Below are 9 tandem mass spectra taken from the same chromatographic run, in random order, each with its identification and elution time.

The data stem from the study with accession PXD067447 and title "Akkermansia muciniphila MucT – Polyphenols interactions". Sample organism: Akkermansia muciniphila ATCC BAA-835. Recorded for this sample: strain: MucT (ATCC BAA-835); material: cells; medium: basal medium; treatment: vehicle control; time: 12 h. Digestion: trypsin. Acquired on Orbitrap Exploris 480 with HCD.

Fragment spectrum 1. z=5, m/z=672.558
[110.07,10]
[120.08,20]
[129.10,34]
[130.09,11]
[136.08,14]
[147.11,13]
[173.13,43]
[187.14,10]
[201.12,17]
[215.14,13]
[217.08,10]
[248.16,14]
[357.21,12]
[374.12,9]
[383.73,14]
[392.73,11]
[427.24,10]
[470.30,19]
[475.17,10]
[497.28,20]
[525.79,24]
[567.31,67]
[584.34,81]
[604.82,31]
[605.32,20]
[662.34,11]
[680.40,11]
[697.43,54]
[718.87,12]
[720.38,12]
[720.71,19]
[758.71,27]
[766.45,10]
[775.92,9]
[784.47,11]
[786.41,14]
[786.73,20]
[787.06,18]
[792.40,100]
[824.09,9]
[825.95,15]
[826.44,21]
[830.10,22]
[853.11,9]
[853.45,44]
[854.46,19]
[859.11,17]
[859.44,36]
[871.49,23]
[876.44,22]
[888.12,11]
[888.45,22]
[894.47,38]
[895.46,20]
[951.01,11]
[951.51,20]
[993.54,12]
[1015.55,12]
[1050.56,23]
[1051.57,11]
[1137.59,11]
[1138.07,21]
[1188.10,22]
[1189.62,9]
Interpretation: KDLLNISSLTDEEIHTLLDSAGPMKELFTK (99%)
Annotated peaks:
792.40	y21^3+
584.34	b5
567.31	b5-17
697.43	b6
173.13	int. IS-28
894.47	y16^2+
859.44	y23^3+ isotope
129.10	y1-18
604.82	y11^2+
758.71	y20^3+
525.79	y9^2+
1050.56	y9
871.49	b8
1188.10	y21^2+
830.10	y22^3+
826.44	y15^2+ isotope
497.28	y8^2+
951.51	y17^2+ isotope
120.08	Imm-F
854.46	b8-17
470.30	b4
201.12	int. IS
859.11	y23^3+
825.95	y15^2+
248.16	y2
786.41	b14^2+
383.73	b7-18^2+
147.11	y1
215.14	int. LT
720.38	y19^3+
357.21	b3
718.87	y13^2+
1015.55	y18^2+
993.54	y8
130.09	y1-17
951.01	y17^2+
1137.59	y20^2+
680.40	b6-17
662.34	y12^2+
784.47	b7
392.73	b7^2+
888.12	y24^3+
110.07	Imm-H
766.45	b7-18
475.17	int. TDEE
217.08	int. TD
187.14	int. LT-28
427.24	b8-18^2+
374.12	int. DEE
RT: 53.4 min

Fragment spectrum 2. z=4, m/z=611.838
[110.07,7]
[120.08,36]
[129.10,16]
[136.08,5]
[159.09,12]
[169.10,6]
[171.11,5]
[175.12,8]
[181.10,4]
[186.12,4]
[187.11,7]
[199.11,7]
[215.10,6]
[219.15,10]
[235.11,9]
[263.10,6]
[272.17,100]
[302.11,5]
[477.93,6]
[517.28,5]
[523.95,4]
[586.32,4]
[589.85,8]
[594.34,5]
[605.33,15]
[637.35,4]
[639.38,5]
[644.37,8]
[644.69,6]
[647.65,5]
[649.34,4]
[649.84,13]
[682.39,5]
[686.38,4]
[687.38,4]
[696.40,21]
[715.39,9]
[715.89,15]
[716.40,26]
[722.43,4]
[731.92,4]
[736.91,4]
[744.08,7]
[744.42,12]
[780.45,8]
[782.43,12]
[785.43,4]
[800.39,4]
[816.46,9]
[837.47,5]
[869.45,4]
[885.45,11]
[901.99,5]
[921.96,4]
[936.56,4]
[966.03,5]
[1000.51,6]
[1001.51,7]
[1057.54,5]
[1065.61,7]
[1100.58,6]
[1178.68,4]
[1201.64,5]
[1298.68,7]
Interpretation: VDWLKENPANVIETLKQYRK (99%)
Annotated peaks:
696.40	y11^2+
129.10	y1-18
782.43	y19^3+
159.09	Imm-W
744.42	y18^3+ isotope
885.45	b7
589.85	y9^2+
644.37	y16^3+
780.45	y13^2+
187.11	a2
744.08	y18^3+
1065.61	y8
215.10	b2
594.34	y4
966.03	y16^2+
901.99	y15^2+
837.47	y14^2+
136.08	Imm-Y
639.38	y10^2+
731.92	y12^2+
722.43	y5
1178.68	y9
936.56	y7
RT: 37.5 min

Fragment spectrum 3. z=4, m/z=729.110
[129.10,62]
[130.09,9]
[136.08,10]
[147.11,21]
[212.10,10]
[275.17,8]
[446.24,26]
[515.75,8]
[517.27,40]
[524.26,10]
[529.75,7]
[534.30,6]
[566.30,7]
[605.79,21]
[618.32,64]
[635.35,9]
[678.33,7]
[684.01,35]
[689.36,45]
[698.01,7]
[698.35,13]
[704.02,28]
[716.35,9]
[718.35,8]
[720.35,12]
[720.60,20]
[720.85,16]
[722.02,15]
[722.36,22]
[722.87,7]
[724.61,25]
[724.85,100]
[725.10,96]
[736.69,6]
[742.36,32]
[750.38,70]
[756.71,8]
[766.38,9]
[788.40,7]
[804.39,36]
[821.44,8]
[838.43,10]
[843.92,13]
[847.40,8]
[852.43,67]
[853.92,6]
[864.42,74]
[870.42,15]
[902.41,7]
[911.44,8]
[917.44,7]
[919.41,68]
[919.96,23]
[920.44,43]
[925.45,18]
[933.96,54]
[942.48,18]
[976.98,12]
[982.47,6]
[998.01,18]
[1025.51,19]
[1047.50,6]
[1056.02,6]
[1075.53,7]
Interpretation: RLYTTDNPNVLRMEYKDDATAGNGAK (99%)
Annotated peaks:
724.85	parent-17^4+
725.10	parent-17^4+ isotope
864.42	b7
750.38	b6
919.41	y10
852.43	b14^2+
618.32	y7
129.10	y1-18
933.96	b15^2+
689.36	y8
517.27	y6
804.39	y9
684.01	y19^3+
742.36	b18^3+
704.02	b17^3+
446.24	y5
724.61	parent-18^4+
919.96	y17^2+
147.11	y1
605.79	y12^2+
1025.51	y19^2+
998.01	b16^2+
925.45	b15-17^2+
722.02	y20^3+
870.42	y16^2+
843.92	b14-17^2+
976.98	y18^2+
212.10	int. NP
524.26	y11^2+
136.08	Imm-Y
130.09	y1-17
635.35	b5
847.40	b7-17
515.75	y11-17^2+
911.44	y17-17^2+
275.17	y3
529.75	b9-17^2+
1075.53	b9
534.30	b4
1047.50	y11
RT: 22.2 min

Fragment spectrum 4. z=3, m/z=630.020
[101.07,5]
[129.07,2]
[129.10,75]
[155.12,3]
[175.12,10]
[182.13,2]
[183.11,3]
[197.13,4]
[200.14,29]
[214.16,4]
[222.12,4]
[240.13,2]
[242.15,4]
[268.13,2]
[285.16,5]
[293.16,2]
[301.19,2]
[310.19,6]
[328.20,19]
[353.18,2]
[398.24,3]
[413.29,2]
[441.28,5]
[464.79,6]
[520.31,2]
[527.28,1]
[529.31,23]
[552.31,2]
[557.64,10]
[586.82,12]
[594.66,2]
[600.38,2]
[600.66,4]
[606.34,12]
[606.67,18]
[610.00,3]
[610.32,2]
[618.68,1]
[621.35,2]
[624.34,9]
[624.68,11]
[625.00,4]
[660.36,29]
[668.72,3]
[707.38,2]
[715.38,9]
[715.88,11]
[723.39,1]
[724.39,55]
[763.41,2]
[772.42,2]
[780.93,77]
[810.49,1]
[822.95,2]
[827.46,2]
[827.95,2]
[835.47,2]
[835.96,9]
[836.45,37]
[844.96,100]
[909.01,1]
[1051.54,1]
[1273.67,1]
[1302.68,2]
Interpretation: AKQIQFDETARQALLR (99%)
Annotated peaks:
844.96	y14^2+
780.93	y13^2+
724.39	y12^2+
836.45	y14-17^2+
660.36	y11^2+
200.14	b2
529.31	y9^2+
328.20	b3
606.67	y15^3+ isotope
586.82	y10^2+
606.34	y15^3+
624.68	parent-17^3+ isotope
715.88	y12-17^2+
175.12	y1
835.96	y14-18^2+
624.34	parent-17^3+
715.38	y12-18^2+
464.79	y8^2+
310.19	b3-18
101.07	Imm-Q
441.28	b4
214.16	int. QI-28
242.15	int. QI
183.11	b2-17
600.38	y5
520.31	y9-18^2+
1302.68	y11-17
413.29	a4
772.42	y13-17^2+
182.13	b2-18
909.01	y15^2+
810.49	y7-17
RT: 24.8 min

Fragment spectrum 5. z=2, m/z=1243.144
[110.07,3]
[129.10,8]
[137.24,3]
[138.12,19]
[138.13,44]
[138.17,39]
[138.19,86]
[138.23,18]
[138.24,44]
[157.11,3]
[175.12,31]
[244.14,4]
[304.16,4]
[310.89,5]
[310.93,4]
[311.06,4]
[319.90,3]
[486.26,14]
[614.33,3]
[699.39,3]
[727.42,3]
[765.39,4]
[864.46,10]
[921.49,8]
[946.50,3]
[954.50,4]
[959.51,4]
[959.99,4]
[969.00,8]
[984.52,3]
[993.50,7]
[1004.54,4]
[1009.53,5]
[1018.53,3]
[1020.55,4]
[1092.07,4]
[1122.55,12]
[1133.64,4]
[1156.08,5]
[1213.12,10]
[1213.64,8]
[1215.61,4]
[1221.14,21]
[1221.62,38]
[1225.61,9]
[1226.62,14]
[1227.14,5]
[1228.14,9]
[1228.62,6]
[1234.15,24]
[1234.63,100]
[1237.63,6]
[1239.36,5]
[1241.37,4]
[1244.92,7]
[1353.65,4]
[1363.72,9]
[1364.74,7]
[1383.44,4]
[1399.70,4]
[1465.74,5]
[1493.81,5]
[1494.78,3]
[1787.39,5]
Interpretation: SRLEQLGHVLTEEEVNTVFER (98%)
Annotated peaks:
1234.63	parent-17^2+
175.12	y1
1234.15	parent-18^2+
486.26	b4
1122.55	y9
864.46	y7
1363.72	b12
921.49	b8
993.50	y8
1009.53	b18-17^2+
1156.08	b20^2+
1465.74	y12
959.99	b17-17^2+
244.14	b2
1133.64	b10
1020.55	b9
765.39	y6
304.16	y2
727.42	b6
110.07	Imm-H
614.33	b5
157.11	y1-18
RT: 36.2 min

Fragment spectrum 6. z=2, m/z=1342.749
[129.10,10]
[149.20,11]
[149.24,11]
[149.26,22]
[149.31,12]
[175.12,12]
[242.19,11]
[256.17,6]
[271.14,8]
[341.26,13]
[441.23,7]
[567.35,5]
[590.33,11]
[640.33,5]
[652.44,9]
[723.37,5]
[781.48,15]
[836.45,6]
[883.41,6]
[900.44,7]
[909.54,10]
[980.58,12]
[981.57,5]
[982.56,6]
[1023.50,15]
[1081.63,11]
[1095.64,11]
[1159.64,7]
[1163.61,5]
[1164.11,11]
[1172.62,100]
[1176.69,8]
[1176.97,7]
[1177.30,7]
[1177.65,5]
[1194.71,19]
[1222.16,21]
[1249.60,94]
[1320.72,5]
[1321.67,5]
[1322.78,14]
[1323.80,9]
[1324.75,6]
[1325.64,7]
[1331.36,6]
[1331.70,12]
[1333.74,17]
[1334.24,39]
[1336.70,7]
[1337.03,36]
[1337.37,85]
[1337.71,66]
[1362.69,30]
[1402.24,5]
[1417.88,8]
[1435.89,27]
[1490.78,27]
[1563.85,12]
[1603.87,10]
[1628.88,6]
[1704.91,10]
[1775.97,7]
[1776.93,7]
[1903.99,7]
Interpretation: LKVPTLEGAATIKLPEGTQNGMIFR (99%)
Annotated peaks:
1172.62	y22^2+
1249.60	y11
1334.24	parent-17^2+
1362.69	y12
1490.78	y13
1435.89	b14
1222.16	y23^2+
1194.71	b12
1333.74	parent-18^2+
1023.50	y9
781.48	b7
341.26	b3
175.12	y1
980.58	b10
1164.11	y22-17^2+
1081.63	b11
242.19	b2
1704.91	y15
909.54	b9
1603.87	y14
652.44	b6
1176.69	b12-18
1417.88	b14-18
441.23	int. PTLE
1163.61	y22-18^2+
Looks chimeric with: QAAIDSGKEPIIGVNKYRLEQEAQIDILEVDNTTVR, charge 3, m/z 1342.72; its peaks: b3 271.14, y5 590.33, b9 900.44, y10 1159.64
RT: 36.1 min

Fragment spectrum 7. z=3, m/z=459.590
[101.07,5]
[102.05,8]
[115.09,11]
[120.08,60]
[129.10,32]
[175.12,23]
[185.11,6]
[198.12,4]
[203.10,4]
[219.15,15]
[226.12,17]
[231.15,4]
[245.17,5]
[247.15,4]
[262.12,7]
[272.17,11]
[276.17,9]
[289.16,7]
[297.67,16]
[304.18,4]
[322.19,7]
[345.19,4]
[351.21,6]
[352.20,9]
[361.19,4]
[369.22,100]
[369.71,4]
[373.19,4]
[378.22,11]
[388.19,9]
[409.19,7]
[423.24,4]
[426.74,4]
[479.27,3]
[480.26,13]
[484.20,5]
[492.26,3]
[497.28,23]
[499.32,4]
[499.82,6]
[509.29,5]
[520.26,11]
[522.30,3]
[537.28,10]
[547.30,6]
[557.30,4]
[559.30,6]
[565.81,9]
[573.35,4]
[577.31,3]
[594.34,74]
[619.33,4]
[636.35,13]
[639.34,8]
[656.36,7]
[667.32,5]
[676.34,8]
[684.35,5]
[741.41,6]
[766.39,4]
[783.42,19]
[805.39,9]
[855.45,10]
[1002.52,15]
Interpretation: VFKFNFPQPPR (99%)
Annotated peaks:
369.22	y3
594.34	y5
120.08	Imm-F
175.12	y1
497.28	y4
783.42	b6
226.12	int. PQ
297.67	y5^2+
1002.52	y8
219.15	a2
480.26	y4-17
636.35	b5
272.17	y2
537.28	int. FKFN
855.45	y7
276.17	int. FK
565.81	y9^2+
352.20	y3-17
639.34	y10^2+
409.19	int. FNF
289.16	y5-17^2+
262.12	int. FN
351.21	y3-18
185.11	y3^2+
741.41	y6
101.07	Imm-Q
373.19	int. FPQ
198.12	int. PQ-28
619.33	b5-17
247.15	b2
423.24	int. FKF
557.30	y9-17^2+
766.39	b6-17
577.31	y5-17
479.27	y4-18
522.30	b4
RT: 31.5 min

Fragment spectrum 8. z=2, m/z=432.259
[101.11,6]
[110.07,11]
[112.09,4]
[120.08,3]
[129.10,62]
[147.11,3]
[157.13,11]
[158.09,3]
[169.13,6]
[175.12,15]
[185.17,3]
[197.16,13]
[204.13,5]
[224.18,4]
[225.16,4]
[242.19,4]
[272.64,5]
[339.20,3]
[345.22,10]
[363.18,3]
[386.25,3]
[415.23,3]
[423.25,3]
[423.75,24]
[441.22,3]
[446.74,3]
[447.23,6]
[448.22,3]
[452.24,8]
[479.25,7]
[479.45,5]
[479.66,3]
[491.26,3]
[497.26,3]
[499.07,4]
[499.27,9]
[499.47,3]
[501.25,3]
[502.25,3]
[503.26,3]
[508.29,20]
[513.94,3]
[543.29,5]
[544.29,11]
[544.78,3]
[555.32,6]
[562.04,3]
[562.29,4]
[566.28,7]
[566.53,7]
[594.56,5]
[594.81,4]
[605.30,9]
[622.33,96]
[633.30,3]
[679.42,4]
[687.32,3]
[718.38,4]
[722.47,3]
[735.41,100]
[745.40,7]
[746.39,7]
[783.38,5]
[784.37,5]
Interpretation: KLNYGIR (99%)
Annotated peaks:
735.41	y6
622.33	y5
423.75	parent-17^2+
508.29	y4
175.12	y1
345.22	y3
605.30	y5-17
101.11	a1
224.18	b2-18
242.19	b2
112.09	Imm-R-17
225.16	b2-17
718.38	y6-17
491.26	y4-17
158.09	y1-17
339.20	b3-17
423.25	parent-18^2+
RT: 13.2 min

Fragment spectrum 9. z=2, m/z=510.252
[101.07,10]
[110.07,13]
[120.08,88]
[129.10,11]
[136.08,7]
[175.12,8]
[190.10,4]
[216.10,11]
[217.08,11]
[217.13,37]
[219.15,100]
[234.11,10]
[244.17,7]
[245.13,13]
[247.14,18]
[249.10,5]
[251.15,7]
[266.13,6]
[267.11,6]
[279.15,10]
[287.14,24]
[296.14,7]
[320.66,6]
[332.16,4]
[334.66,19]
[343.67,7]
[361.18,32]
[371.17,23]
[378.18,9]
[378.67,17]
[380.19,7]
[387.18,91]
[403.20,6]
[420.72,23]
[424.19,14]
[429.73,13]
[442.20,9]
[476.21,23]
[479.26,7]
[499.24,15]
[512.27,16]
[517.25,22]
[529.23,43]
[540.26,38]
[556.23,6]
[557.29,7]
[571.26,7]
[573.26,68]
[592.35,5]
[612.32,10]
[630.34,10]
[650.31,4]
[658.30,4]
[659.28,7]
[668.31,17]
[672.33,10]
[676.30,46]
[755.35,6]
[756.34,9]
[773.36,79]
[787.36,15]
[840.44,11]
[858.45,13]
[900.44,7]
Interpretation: FVPFSAHQS (99%)
Annotated peaks:
219.15	a2
387.18	y7^2+
120.08	Imm-F
773.36	y7
676.30	y6
529.23	y5
540.26	int. PFSAH
217.13	int. PF-28
371.17	y3
247.14	b2
668.31	int. PFSAHQ
378.67	y7-17^2+
424.19	y4-18
110.07	Imm-H
245.13	int. PF
217.08	y2-17
216.10	y2-18
101.07	Imm-Q
234.11	y2
442.20	y4
378.18	y7-18^2+
296.14	int. SAH
659.28	y6-17
403.20	int. PFSA
266.13	int. HQ
755.35	y7-18
332.16	int. PFS
658.30	y6-18
Looks chimeric with: EHIHILDVPDGER, charge 3, m/z 510.59; its peaks: y1 175.12, b2 267.11, y3 361.18, b3 380.19, y4 476.21, b4 517.25, y5 573.26, b5 630.34, y6 672.33, y7 787.36, b7 858.45, y8 900.44
RT: 23.0 min